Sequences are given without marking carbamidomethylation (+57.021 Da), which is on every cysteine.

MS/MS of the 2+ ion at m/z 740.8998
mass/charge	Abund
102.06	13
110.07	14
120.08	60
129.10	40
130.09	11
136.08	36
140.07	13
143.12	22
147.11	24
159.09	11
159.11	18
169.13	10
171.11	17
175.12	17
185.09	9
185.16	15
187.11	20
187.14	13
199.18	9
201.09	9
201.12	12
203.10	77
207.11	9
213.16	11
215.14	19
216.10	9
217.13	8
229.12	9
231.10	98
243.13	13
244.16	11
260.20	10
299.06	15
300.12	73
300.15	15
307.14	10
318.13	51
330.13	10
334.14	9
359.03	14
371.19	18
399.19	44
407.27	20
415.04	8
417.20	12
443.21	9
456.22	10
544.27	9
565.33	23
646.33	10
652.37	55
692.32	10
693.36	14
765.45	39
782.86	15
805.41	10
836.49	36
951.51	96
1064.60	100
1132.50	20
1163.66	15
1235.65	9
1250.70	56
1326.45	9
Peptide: TESVLDAISSAFLK
Estimated probability: 99%
Close rivals: none in contention
Precursor error: +2.0 ppm
Share of listed intensity explained: 70%
Backbone bonds with an ion: 11 of 13
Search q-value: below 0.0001
Species: Bacillus atrophaeus
Precursor neutral mass: 1479.785 Da
Peak assignments: 1064.60 y10 | 231.10 b2 | 951.51 y9 | 203.10 a2 | 300.12 b3-18 | 120.08 F immonium | 1250.70 y12 | 652.37 y6 | 318.13 b3 | 399.19 b4-18 | 129.10 y1-18 | 765.45 y7 | 836.49 y8 | 147.11 y1 | 565.33 y5 | 187.11 internal-SV | 407.27 y3 | 159.11 internal-SV-28 | 185.16 internal-VL-28 | 300.15 internal-LDA | 1163.66 y11 | 102.06 E immonium | 201.12 internal-IS | 417.20 b4 | 130.09 y1-17 | 213.16 internal-VL | 260.20 y2 | 229.12 internal-LD

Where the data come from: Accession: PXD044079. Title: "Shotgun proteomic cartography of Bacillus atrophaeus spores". The specimen is from Bacillus atrophaeus ATCC 9372. Sample details: strain: ATCC 9372; material: spores; extract: SDS-PAGE single band, trypsin digest. The digest was prepared with trypsin. The measurements were made on Q Exactive HF.